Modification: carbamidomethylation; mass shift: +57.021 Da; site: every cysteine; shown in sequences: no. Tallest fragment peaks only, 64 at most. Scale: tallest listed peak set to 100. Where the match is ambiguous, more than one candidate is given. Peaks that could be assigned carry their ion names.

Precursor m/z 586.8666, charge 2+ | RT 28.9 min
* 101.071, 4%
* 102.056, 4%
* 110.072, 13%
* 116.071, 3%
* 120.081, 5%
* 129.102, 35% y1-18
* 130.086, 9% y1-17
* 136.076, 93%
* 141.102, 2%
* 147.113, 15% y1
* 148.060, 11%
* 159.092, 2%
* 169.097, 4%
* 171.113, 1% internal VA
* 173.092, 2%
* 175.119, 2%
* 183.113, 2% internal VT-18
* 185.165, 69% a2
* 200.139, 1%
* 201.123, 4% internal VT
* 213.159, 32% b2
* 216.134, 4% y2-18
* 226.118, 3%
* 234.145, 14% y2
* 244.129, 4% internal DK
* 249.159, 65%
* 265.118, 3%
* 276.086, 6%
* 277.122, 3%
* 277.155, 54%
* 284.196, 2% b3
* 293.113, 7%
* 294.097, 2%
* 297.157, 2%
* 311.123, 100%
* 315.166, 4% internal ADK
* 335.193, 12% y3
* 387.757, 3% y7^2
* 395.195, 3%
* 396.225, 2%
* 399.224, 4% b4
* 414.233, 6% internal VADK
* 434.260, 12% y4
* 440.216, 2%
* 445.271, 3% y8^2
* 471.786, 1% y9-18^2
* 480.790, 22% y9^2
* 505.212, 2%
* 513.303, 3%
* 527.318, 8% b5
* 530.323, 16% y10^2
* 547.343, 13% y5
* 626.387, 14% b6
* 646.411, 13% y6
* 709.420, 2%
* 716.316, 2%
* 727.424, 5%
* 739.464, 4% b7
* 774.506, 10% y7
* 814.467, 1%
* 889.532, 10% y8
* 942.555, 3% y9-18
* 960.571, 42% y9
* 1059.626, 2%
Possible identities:
* LVADKVIVTSK (prob. 0.99)
Mods: none
Formula: C53H97N13O16
Precursor mass error: +0.9 ppm
Measured neutral mass: 1171.719 Da
Order taken from the database: none

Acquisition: Biological source: Homo sapiens. Recorded for this sample: material: ejaculated spermatozoa. Fragmentation | HCD.